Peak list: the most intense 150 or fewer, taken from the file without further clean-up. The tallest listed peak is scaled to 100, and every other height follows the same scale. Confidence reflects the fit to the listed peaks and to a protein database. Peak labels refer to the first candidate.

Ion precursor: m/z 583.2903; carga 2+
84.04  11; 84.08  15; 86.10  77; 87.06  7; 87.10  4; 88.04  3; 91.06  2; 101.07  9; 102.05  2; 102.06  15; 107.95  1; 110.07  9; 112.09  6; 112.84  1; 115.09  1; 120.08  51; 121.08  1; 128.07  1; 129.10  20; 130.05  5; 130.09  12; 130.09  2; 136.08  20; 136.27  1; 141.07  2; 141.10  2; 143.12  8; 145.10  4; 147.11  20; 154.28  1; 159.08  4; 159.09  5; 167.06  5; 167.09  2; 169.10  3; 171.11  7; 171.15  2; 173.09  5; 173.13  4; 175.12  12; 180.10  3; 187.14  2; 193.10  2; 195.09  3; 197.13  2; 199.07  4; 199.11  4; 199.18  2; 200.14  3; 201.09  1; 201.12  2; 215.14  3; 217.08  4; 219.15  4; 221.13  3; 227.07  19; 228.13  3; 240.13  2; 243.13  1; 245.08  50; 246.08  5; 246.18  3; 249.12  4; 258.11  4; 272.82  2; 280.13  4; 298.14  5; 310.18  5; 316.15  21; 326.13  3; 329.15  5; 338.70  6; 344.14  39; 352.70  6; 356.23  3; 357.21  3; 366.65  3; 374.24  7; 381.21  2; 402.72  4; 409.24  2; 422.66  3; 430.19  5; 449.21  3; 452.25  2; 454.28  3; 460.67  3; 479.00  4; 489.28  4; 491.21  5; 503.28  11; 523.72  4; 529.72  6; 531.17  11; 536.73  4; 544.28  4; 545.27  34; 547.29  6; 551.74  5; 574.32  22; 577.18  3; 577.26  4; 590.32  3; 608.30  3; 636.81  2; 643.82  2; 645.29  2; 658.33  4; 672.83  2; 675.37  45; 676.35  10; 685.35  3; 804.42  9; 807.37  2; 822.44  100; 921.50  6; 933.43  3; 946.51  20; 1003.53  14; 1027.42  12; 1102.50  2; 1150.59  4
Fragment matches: 147.11 = y1 +K, 246.18 = y2 +V, 374.24 = y3 +Q, 503.28 = y4 +E, 574.32 = y5 +A, 675.37 = y6 +T, 822.44 = y7 +F, 921.50 = y8 +V, 245.08 = b2 +[Formyl]-SE, 344.14 = b3 +V, 129.10 = y1-H2O, 130.09 = y1-NH3, 356.23 = y3-H2O, 357.21 = y3-NH3, 804.42 = y7-H2O, 402.72 = y7-H2O^2, 452.25 = y8-H2O^2, 227.07 = b2-H2O, 326.13 = b3-H2O, 645.29 = b6-H2O, 88.04 = a1, 217.08 = a2, 316.15 = a3, 145.10 = internal-TA-CO, 173.09 = internal-TA, 200.14 = internal-QV-CO, 201.09 = internal-AE, 221.13 = internal-FT-CO, 228.13 = internal-QV, 249.12 = internal-FT, 258.11 = internal-EQ, 329.15 = internal-AEQ, 430.19 = internal-TAEQ, 449.21 = internal-FTAE, 84.04 = imm. E-H2O, 84.08 = imm. K-NH3, 101.07 = imm. Q, 102.06 = imm. E, 120.08 = imm. F, 121.08 = imm. F iso1, 246.08 = b2 iso1
Proposed sequence: [Formyl]-SEVFTAEQVK 0.70 or S[Formyl]EVFTAEQVK 0.20

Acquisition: Sample origin: Flavobacterium johnsoniae. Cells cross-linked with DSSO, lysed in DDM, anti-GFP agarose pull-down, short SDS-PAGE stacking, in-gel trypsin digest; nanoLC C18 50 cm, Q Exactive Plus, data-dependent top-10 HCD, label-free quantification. Experimental condition: strain: CJ1827 (streptomycin-resistant derivative of ATCC 17061); material: cell lysate; medium: Casitone Yeast Extract (CYE); extract: anti-GFP co-immunoprecipitation after DSSO cross-linking. Peptides were generated by digestion with trypsin. Tandem mass spectra were obtained on Q Exactive Plus. Where isotope peaks gave a fragment's charge, it was converted to its singly charged m/z.